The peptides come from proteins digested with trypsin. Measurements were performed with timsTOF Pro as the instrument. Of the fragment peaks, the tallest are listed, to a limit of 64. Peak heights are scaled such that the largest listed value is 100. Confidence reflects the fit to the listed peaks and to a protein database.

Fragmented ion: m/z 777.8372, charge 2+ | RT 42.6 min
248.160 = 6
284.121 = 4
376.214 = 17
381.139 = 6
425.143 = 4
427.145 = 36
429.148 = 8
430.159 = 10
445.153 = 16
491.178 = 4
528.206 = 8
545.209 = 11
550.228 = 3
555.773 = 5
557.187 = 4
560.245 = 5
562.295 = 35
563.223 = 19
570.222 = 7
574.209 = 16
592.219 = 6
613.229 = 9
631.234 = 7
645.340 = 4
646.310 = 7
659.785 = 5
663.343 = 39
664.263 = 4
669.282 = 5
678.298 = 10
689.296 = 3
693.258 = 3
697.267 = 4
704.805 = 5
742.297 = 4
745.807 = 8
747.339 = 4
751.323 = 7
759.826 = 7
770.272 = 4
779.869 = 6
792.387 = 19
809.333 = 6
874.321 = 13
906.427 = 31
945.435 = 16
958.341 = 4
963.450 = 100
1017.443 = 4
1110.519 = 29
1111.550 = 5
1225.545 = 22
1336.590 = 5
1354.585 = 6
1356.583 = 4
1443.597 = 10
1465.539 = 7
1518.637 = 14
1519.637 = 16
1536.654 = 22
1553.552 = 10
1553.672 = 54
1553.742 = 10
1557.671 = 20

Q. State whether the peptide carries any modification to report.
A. No modifications to list.

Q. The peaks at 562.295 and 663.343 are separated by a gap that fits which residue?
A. The match is threonine (T): gap 101.048, residue mass 101.048.

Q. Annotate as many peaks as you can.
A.
y2 248.160
y4 376.214
b4-H2O 427.145
b4 445.153
y5 562.295
b5-H2O 574.209
b5 592.219
b6-H2O 631.234
y6-H2O 645.340
y6-NH3 646.310
y6 663.343
y12-NH3++ 669.282
y13-NH3++ 704.805
y7 792.387
b8-H2O 874.321
y8 906.427
y9-H2O 945.435
y9 963.450
y10 1110.519
y11 1225.545
y12 1354.585

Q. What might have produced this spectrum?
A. EAEDFGNETWGATK 0.99

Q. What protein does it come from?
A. Calreticulin (LOC113111259, A0A6P6QEC5, Carassius auratus), residues 340 to 353; it is shared, with other genes numbering 24.